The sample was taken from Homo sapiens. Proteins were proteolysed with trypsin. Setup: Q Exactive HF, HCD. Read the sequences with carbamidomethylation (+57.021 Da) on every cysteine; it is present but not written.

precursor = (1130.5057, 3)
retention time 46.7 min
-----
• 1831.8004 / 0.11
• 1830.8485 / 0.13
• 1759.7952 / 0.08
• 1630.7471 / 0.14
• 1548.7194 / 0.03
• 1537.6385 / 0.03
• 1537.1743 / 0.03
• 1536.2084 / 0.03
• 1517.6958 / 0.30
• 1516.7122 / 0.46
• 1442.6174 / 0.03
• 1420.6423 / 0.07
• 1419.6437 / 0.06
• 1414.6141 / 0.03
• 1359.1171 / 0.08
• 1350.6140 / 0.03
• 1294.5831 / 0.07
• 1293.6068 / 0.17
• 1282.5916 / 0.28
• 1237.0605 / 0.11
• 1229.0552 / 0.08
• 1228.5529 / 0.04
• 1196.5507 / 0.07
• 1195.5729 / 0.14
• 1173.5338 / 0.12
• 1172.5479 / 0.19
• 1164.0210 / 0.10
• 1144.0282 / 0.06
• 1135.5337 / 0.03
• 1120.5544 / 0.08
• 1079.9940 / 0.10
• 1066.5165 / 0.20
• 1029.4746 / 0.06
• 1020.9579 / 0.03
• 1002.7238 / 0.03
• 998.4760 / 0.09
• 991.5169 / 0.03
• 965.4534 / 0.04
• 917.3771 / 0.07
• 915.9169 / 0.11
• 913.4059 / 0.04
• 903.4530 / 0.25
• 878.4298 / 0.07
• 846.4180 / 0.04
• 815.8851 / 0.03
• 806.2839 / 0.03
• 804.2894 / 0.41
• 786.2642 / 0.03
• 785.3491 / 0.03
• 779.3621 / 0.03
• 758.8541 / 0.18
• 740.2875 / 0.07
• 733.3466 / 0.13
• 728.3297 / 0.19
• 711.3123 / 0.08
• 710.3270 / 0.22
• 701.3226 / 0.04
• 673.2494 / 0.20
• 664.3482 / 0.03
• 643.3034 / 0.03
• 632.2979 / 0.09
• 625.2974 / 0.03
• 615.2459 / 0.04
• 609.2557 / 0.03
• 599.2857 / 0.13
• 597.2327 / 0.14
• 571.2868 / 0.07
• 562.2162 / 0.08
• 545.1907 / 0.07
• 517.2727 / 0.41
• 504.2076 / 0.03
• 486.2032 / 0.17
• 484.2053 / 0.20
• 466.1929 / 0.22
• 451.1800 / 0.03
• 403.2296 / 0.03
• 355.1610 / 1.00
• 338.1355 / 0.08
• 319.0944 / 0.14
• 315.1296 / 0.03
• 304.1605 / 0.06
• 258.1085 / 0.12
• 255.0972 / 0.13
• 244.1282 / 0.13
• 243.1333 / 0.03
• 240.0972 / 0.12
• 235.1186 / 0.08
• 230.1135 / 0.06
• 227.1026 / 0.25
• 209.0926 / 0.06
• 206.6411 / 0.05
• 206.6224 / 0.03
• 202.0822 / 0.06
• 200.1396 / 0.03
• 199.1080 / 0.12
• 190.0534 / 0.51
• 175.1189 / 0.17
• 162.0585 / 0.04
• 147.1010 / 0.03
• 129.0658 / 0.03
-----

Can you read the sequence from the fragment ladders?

In neutral form, the 3+ precursor at m/z 1130.5057 has a mass of 3388.495 Da.

y series, reading in from the C-terminus, initial value water plus a proton (19.018):
y1 175.1189: +156.1011 = R
y2 304.1605: +129.0416 = E
y3 403.2296: +99.0691 = V
y4 517.2727: +114.0431 = N
y5 632.2979: +115.0252 = D
y6 733.3466: +101.0487 = T
y7 846.4180: +113.0714 = L/I
y8 903.4530: +57.0350 = G
y9 1066.5165: +163.0635 = Y
y10 1195.5729: +129.0564 = E
y11 1282.5916: +87.0187 = S
y12 1419.6437: +137.0521 = H
y13 1516.7122: +97.0685 = P
y14 1630.7471: +114.0349 = N
y15 1759.7952: +129.0481 = E
y16 1830.8485: +71.0533 = A
Spacing between the final y ion and MH+: 1558.65 = residues left unassigned

b ladder, starting at 1.007 for a proton, read from the N-terminus:
b1 190.0534: +189.0461 = M(+15.99) with the terminal +42.01
b2 319.0944: +129.0410 = E
b4 545.1907: +226.0963 = a gap that fits E + P (order open)
b5 673.2494: +128.0587 = Q
b6 804.2894: +131.0400 = M
b7 917.3771: +113.0877 = L/I

b 917.3771 plus y 1830.8485 differs from the neutral mass plus two protons by 642.28 = residues left unassigned

Partial sequence: (+42.01)-M(+15.99)E(226.0963 Da)QML(642.28 Da)AENPHSEYGLTDNVER. L = Leu or Ile.

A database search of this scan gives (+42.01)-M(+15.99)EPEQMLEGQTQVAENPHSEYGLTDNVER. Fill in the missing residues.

PE weighs 226.095, for the gap of 226.0963.
EGQTQV weighs 642.297, for the gap of 642.28.
Its calculated mass is 3388.482 Da, and the precursor gives 3388.495.

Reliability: 0.99
Peak assignments: 175.1189 [y(1) +R]; 304.1605 [y(2) +E]; 403.2296 [y(3) +V]; 517.2727 [y(4) +N]; 632.2979 [y(5) +D]; 733.3466 [y(6) +T]; 846.4180 [y(7) +L]; 903.4530 [y(8) +G]; 1066.5165 [y(9) +Y]; 1195.5729 [y(10) +E]; 1282.5916 [y(11) +S]; 1419.6437 [y(12) +H]; 710.3270 [y(12)(2+)]; 1516.7122 [y(13) +P]; 758.8541 [y(13)(2+)]; 1630.7471 [y(14) +N]; 815.8851 [y(14)(2+)]; 1759.7952 [y(15) +E]; 1830.8485 [y(16) +A]; 915.9169 [y(16)(2+)]; 965.4534 [y(17)(2+) +V]; 1029.4746 [y(18)(2+) +Q]; 1079.9940 [y(19)(2+) +T]; 1144.0282 [y(20)(2+) +Q]; 1172.5479 [y(21)(2+) +G]; 1237.0605 [y(22)(2+) +E]; 1293.6068 [y(23)(2+) +L]; 1359.1171 [y(24)(2+) +M]; 1536.2084 [y(27)(2+) +PEQ]; 190.0534 [b(1) +(+42.01)-M(+15.99)]; 319.0944 [b(2) +E]; 545.1907 [b(4) +PE]; 673.2494 [b(5) +Q]; 804.2894 [b(6) +M]; 917.3771 [b(7) +L]; 701.3226 [y(12)-H2O(2+)]; 1020.9579 [y(18)-NH3(2+)]; 1135.5337 [y(20)-NH3(2+)]; 1164.0210 [y(21)-NH3(2+)]; 1228.5529 [y(22)-NH3(2+)]; 1350.6140 [y(24)-NH3(2+)]; 255.0972 [b(2)-CH4SO]; 609.2557 [b(5)-CH4SO]; 740.2875 [b(6)-CH4SO]; 786.2642 [b(6)-H2O]; 1442.6174 [b(12)-H2O]; 162.0585 [a(1)]; 199.1080 [int EP-CO]; 209.0926 [int EP-H2O]; 227.1026 [int EP]; 230.1135 [int QT]; 235.1186 [int PH]; 240.0972 [int EQ-H2O]; 243.1333 [int LE]; 258.1085 [int EQ]; 315.1296 [int EGQ]; 355.1610 [int PEQ]; 484.2053 [int EPEQ]; 486.2032 [int PEQM]; 599.2857 [int PEQML]; 728.3297 [int PEQMLE]; 1229.0552 [y(22)-NH3(2+) M+1]; 1420.6423 [y(12) M+1]